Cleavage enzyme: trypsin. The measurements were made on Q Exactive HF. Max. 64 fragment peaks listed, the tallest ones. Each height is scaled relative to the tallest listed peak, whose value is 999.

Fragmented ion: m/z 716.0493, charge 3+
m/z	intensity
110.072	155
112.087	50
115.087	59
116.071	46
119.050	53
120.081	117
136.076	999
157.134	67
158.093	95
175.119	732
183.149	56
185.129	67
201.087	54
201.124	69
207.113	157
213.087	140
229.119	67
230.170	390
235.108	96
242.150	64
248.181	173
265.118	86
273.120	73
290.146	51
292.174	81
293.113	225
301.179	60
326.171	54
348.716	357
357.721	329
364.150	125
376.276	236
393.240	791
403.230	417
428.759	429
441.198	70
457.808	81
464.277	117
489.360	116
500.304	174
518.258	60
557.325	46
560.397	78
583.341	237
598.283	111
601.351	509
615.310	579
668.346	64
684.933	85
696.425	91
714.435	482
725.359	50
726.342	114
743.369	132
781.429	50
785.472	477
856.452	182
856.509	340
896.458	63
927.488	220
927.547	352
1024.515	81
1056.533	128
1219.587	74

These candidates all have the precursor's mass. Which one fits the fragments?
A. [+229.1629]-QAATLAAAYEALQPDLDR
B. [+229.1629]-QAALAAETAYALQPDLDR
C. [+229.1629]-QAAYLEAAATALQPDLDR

Select A ([+229.1629]-QAATLAAAYEALQPDLDR). Per candidate, the matched b and y ions number 16 for A, 9 for B and 9 for C.

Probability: 0.99
Annotated peaks: 175.119 = y1, 290.146 = y2, 403.230 = y3, 518.258 = y4, 615.310 = y5, 743.369 = y6, 856.452 = y7, 927.488 = y8, 1056.533 = y9, 1219.587 = y10, 500.304 = b3, 601.351 = b4, 714.435 = b5, 785.472 = b6, 856.509 = b7, 927.547 = b8, 158.093 = y1-NH3, 273.120 = y2-NH3, 598.283 = y5-NH3, 725.359 = y6-H2O, 726.342 = y6-NH3, 583.341 = b4-H2O, 696.425 = b5-H2O, 157.134 = internal LA-CO, 185.129 = internal LA, 201.087 = internal EA, 201.124 = internal DL-CO, 207.113 = internal AY-CO, 213.087 = internal PD, 229.119 = internal DL, 235.108 = internal AY, 242.150 = internal LQ, 265.118 = internal YE-CO, 293.113 = internal YE, 326.171 = internal PDL, 364.150 = internal AYE, 441.198 = internal PDLD, 112.087 = immonium R-NH3, 136.076 = immonium Y, 230.170 = cleaved tag